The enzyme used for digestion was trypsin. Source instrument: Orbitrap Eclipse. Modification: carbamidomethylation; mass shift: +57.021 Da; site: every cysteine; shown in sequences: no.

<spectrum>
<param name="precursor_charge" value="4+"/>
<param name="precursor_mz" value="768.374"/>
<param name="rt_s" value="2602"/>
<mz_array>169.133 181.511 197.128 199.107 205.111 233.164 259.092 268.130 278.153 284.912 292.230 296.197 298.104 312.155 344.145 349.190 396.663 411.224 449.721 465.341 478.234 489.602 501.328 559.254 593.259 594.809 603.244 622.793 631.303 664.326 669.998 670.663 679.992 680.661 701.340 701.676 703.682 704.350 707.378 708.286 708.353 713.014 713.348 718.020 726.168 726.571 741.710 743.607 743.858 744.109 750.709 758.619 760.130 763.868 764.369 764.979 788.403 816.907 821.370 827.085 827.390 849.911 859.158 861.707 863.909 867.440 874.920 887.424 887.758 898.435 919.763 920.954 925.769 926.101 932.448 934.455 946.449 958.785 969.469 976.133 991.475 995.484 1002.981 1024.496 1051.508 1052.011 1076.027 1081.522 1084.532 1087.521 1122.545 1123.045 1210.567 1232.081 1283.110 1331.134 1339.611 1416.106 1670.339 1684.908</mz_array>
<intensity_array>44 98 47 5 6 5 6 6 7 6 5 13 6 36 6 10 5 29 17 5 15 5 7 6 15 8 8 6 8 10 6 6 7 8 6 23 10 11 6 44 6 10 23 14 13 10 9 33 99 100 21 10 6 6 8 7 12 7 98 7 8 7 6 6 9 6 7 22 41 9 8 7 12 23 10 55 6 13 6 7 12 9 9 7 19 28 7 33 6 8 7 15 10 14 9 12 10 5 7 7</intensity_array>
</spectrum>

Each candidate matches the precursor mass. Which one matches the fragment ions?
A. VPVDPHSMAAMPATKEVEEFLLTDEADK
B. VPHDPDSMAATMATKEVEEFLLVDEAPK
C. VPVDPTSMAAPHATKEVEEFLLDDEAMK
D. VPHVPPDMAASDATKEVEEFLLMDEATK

Pick C, VPVDPTSMAAPHATKEVEEFLLDDEAMK.

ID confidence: 99%
Annotated peaks: {"a2": 169.133, "b2": 197.128, "internal-PT": 199.107, "internal-EE": 259.092, "y2": 278.153, "b3": 296.197, "internal-PVD": 312.155, "internal-LDD": 344.145, "y3": 349.190, "b4": 411.224, "y4": 478.234, "internal-PTSMAA": 559.254, "y5": 593.259, "y18 3+": 701.340, "y6": 708.286, "b20 3+": 713.014, "b20 3+ isotope": 713.348, "y27 4+": 743.607, "y27 4+ isotope": 743.858, "y27 4+ 2nd isotope": 744.109, "b21 3+": 750.709, "precursor-H2O 4+": 763.868, "b22 3+": 788.403, "b16 2+": 816.907, "y7": 821.370, "b8": 827.390, "y24 3+": 887.424, "y24 3+ isotope": 887.758, "b9": 898.435, "y25 3+": 925.769, "y25 3+ isotope": 926.101, "y8": 934.455, "y26 3+": 958.785, "b10": 969.469, "b19 2+": 995.484, "y17 2+": 1002.981, "y18 2+": 1051.508, "y18 2+ isotope": 1052.011, "y9": 1081.522, "y20 2+": 1122.545, "y20 2+ isotope": 1123.045, "y10": 1210.567, "y11": 1339.611}